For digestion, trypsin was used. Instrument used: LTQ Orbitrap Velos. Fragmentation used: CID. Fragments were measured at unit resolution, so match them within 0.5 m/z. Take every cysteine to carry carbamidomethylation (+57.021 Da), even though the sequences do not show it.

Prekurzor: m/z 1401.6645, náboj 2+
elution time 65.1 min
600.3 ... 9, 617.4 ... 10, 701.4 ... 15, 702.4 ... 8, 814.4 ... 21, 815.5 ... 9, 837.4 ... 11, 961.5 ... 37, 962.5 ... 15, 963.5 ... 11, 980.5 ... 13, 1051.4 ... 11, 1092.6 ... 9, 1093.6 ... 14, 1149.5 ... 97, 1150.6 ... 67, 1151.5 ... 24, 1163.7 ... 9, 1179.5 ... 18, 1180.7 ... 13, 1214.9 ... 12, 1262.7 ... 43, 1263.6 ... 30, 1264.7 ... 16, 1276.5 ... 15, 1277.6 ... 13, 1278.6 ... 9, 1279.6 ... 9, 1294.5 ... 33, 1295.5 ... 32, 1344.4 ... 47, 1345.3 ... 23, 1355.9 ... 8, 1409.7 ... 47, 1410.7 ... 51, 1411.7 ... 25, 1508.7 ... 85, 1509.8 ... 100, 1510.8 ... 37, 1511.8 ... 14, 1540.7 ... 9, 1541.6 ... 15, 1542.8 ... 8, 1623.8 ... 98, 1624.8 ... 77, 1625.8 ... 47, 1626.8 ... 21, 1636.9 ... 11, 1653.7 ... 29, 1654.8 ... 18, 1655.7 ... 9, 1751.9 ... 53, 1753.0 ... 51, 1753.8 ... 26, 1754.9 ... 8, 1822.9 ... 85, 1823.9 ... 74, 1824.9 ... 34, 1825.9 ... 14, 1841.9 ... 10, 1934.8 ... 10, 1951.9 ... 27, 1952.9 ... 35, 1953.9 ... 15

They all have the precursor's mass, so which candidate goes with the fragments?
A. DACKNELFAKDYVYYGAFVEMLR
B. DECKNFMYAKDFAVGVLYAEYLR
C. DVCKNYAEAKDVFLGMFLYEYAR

C, that is, DVCKNYAEAKDVFLGMFLYEYAR. The counts of b and y ions that match are 5 for A, 4 for B and 24 for C.

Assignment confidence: near certain, 99%
Annotation: 701.4 [y5]; 814.4 [y6]; 961.5 [y7]; 1092.6 [y8]; 1149.5 [y9]; 1262.7 [y10]; 1409.7 [y11]; 1508.7 [y12]; 1623.8 [y13]; 1751.9 [y14]; 1822.9 [y15]; 1951.9 [y16]; 1093.6 [y18^2]; 1344.4 [y22^2]; 617.4 [b5]; 980.5 [b8]; 1051.4 [b9]; 1179.5 [b10]; 1294.5 [b11]; 1540.7 [b13]; 1653.7 [b14]; 1841.9 [b16]; 1934.8 [y16-NH3]; 600.3 [b5-NH3]; 1276.5 [b11-H2O]; 702.4 [y5 iso1]; 815.5 [y6 iso1]; 962.5 [y7 iso1]; 1150.6 [y9 iso1]; 1263.6 [y10 iso1]; 1277.6 [b11-H2O iso1]; 1295.5 [b11 iso1]; 1410.7 [y11 iso1]; 1509.8 [y12 iso1]; 1624.8 [y13 iso1]; 1654.8 [b14 iso1]; 1753.0 [y14 iso1]; 1823.9 [y15 iso1]; 1952.9 [y16 iso1]